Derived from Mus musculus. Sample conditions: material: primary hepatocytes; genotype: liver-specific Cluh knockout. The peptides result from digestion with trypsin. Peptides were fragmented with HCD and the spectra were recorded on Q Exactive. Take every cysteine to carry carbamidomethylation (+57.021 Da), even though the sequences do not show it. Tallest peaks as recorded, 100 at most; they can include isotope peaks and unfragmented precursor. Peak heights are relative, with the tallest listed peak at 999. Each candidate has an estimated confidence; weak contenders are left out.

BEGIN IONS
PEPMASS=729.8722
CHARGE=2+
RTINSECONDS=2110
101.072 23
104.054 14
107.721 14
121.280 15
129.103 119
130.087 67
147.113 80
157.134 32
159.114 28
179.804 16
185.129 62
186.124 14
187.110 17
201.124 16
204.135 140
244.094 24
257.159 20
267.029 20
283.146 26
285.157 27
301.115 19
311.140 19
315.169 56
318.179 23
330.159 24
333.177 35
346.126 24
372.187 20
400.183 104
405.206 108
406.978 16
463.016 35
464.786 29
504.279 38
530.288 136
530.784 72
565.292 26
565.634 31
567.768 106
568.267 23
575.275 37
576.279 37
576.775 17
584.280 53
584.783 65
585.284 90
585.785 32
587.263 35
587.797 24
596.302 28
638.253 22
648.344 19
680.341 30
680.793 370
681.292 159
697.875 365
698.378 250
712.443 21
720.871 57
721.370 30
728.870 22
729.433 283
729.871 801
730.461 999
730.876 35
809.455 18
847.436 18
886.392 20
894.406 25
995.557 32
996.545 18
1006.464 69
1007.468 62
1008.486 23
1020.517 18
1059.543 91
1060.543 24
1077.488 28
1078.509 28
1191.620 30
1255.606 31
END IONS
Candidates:
1. VGQDPVM[+15.9949]RQVEGK | very high, 99%
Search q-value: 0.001; Source protein: Single-stranded DNA-binding protein, mitochondrial (Ssbp1, Q9CYR0); Position in protein: 39-51; Residues whose order the peaks leave open: G2-Q3, P5-V6, M7-V10
What each peak is: immonium Q 101.072, immonium M 104.054, a2+ 129.103, y1-NH3+ 130.087, y1+ 147.113, y2-H2O+ 186.124, y2-NH3+ 187.110, y2+ 204.135, a3+ 257.159, b3+ 285.157, int(GQD) 301.115, y3-H2O+ 315.169, y3+ 333.177, a4+ 372.187, b4+ 400.183, y9++ 530.288, y10++ 587.797, b6+ 596.302, y12-CH4SO++ 648.344, y12++ 680.341, precursor-CH4SO++ 697.875, precursor-CH4SO++ isotope 698.378, precursor-H2O++ 720.871, precursor-H2O++ isotope 721.370, precursor++ 729.871, b11-CH4SO+ 1191.620, b11+ 1255.606